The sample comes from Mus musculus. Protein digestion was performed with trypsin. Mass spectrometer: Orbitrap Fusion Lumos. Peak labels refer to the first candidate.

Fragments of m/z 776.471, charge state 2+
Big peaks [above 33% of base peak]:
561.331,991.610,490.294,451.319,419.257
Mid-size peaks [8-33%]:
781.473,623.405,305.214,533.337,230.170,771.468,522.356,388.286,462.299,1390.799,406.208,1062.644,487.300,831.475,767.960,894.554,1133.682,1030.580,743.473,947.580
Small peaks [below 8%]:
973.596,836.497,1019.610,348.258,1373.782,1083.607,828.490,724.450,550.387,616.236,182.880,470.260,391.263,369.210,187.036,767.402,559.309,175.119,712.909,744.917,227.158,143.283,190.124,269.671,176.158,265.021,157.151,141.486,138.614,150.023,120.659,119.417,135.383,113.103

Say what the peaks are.
451.319 -> y1 +K(+304.21); 522.356 -> y2 +A; 623.405 -> y3 +T; 724.450 -> y4 +T; 781.473 -> y5 +G; 894.554 -> y6 +L; 991.610 -> y7 +P; 1062.644 -> y8 +A; 1133.682 -> y9 +A; 419.257 -> b1 +(+304.21)-N; 490.294 -> b2 +A; 561.331 -> b3 +A; 771.468 -> b5 +PL; 828.490 -> b6 +G; 1030.580 -> b8 +TT; 973.596 -> y7-H2O; 487.300 -> y7-H2O^2+; 1083.607 -> b9-H2O; 391.263 -> a1; 462.299 -> a2; 533.337 -> a3; 743.473 -> a5; 767.960 -> precursor-NH3^2+; 369.210 -> int. PLGT; 470.260 -> int. PLGTT; 305.214 -> intact tag

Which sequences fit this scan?
* (+304.21)-NAAPLGTTAK(+304.21) [99%]

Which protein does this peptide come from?
Succinate dehydrogenase cytochrome b560 subunit, mitochondrial (Sdhc, Q9CZB0), residues 26 to 35.

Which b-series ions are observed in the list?
b1, b2, b3, b5, b6 and b8.

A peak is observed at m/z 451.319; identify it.
The peak at m/z 451.319 is assigned to y1, which represents the last residue (K), charge 1+.